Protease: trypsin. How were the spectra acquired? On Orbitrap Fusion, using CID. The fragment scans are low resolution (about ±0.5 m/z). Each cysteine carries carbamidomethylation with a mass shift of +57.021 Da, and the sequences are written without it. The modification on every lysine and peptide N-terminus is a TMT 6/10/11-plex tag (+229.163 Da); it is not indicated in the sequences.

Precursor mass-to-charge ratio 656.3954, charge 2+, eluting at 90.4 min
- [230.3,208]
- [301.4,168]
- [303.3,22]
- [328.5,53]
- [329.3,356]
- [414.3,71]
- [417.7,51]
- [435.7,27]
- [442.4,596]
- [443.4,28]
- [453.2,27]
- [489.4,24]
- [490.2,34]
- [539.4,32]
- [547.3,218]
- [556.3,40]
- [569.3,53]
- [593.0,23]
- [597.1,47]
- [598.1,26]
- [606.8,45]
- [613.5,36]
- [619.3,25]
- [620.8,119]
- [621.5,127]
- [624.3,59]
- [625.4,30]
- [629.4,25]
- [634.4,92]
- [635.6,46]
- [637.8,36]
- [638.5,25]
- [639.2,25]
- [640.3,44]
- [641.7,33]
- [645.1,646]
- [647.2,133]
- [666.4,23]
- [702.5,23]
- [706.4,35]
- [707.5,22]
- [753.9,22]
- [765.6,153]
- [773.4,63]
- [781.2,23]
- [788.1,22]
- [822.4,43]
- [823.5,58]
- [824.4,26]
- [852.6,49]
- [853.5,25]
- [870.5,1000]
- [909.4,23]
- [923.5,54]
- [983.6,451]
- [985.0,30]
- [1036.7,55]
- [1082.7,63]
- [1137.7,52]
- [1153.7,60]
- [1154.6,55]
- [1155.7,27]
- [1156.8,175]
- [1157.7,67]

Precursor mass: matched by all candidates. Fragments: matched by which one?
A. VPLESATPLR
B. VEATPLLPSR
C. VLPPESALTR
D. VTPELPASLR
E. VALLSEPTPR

C
Matched b and y ion counts: 6 for A, 3 for B, 13 for C, 4 for D and 3 for E.

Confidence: 99%
Fragment ions:
- 301.4: a1
- 329.3: b1
- 414.3: a2
- 442.4: b2
- 539.4: b3
- 547.3: y5
- 647.2: p-H2O++
- 765.6: b5
- 773.4: y7
- 870.5: y8
- 983.6: y9
- 1036.7: b8
- 1137.7: b9